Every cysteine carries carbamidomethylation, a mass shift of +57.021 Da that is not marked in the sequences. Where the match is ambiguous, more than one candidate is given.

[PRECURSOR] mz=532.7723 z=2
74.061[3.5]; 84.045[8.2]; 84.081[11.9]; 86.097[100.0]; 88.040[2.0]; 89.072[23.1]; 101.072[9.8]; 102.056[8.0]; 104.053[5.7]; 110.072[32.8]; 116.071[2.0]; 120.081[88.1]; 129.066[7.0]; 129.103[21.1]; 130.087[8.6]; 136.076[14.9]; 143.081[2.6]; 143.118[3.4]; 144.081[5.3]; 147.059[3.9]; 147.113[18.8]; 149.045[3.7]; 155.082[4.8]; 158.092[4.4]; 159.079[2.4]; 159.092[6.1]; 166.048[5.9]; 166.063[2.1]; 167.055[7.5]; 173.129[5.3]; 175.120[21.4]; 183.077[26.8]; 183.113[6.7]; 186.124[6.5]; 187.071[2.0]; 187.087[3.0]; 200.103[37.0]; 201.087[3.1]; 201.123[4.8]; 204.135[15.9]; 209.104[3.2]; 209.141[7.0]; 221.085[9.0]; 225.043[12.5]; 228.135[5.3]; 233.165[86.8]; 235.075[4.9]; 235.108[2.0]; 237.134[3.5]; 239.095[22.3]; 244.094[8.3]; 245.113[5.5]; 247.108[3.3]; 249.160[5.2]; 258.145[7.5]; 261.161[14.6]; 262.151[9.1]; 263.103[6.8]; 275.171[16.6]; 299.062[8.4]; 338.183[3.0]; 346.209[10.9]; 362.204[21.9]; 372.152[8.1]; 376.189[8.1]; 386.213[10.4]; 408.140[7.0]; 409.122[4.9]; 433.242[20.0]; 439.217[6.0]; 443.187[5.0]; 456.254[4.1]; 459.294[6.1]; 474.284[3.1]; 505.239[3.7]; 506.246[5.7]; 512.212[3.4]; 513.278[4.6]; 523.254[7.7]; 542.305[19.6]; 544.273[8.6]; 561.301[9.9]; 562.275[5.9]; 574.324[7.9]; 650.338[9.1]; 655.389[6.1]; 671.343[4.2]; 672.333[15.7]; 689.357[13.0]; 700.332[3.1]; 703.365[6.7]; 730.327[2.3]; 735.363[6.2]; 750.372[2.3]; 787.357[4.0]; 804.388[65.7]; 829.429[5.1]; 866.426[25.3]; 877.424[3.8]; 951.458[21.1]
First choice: LFDQQASAGK, 99%
PTMs: none | Chemical formula: C46H73N13O16 | Precursor mass error: +0.2 ppm | Intensity explained: 58% | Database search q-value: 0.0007 | Taxon: Sordaria macrospora
Peak labels: 84.045 = imm. Q-17, 84.081 = imm. K-17, 86.097 = imm. L/I, 88.040 = imm. D, 101.072 = imm. Q, 120.081 = imm. F, 129.066 = internal AG, 129.103 = y1-18, 130.087 = y1-17, 147.113 = y1, 159.079 = internal AS, 186.124 = y2-18, 200.103 = internal QA, 204.135 = y2, 233.165 = a2, 235.108 = internal FD-28, 244.094 = internal DQ, 258.145 = y3-17, 261.161 = b2, 263.103 = internal FD, 275.171 = y3, 362.204 = y4, 372.152 = internal DQQ, 376.189 = b3, 433.242 = y5, 443.187 = internal DQQA, 544.273 = y6-17, 561.301 = y6, 671.343 = y7-18, 672.333 = y7-17, 689.357 = y7, 787.357 = y8-17, 804.388 = y8, 951.458 = y9

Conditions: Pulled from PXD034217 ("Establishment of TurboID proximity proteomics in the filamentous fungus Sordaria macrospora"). This one is from Sordaria macrospora. Conditions of this sample: material: mycelium; medium: Sordaria Westergaard's medium with 50 nM biotin and 40 mg/L arginine; time: 4 days growth; treatment: biotin boost 10 µM, 30 min; extract: biotin affinity purification (Strep-Tactin). Proteins were proteolysed with trypsin. Spectra were acquired on Q Exactive HF. Peaks come from MaxQuant's processed lists, in which most multiply charged fragments are given as 1+.